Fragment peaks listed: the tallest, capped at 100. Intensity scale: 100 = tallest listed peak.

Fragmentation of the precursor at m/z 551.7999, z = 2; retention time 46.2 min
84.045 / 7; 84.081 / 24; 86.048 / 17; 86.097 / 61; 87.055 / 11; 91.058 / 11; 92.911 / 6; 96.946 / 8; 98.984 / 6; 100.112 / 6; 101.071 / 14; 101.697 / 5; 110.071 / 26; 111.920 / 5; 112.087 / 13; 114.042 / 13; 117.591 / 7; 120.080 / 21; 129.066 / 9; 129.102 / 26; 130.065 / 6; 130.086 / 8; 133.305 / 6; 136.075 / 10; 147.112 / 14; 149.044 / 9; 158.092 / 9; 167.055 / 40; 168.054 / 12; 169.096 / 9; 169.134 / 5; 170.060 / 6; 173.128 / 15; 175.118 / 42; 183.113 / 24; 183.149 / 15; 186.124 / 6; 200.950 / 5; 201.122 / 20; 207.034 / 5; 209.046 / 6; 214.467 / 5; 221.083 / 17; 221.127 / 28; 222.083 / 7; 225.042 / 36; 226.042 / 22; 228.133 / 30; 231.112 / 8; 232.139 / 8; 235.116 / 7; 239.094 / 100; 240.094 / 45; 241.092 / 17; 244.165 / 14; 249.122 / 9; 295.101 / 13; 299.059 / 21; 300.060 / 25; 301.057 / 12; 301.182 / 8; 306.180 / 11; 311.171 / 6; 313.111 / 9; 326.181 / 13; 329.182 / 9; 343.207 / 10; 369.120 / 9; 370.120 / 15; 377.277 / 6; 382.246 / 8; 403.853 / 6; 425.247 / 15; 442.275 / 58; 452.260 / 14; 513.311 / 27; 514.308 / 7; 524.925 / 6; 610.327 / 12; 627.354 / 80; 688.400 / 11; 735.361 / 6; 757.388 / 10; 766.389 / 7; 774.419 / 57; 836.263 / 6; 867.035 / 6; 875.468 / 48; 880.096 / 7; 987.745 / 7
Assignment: GAVTFNAPLGR
Certainty: very strong
Modified residues: none | Explained intensity: 36% | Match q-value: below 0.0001 | Order not shown by the fragments: G1-A2, P8-L9
Matched peaks:
y1 175.12
y2 232.14
y4 442.28
y5 513.31
y6 627.35
y7 774.42
y8 875.47
b2 129.07
b3 228.13
b4 329.18
y1-NH3 158.09
y4-NH3 425.25
y6-NH3 610.33
y7-NH3 757.39
b4-H2O 311.17
a2 101.07
L/I immonium 86.10
N immonium 87.06
R-NH3 immonium 112.09
F immonium 120.08

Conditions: Source organism: Nitrospira moscoviensis. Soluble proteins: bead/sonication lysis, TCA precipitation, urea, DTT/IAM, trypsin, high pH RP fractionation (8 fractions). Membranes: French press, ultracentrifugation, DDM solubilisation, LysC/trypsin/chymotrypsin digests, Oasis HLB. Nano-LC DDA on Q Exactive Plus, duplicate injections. Sample details: run type: fraction series; strain: M-1; genome: NZ_CP011801.1; material: cells; medium: NOB mineral salts medium with nitrite; setting: membrane bioreactor, steady state; extract: soluble protein fraction, high pH reversed-phase fractionated; fraction: high pH fraction 6. Protease used: trypsin.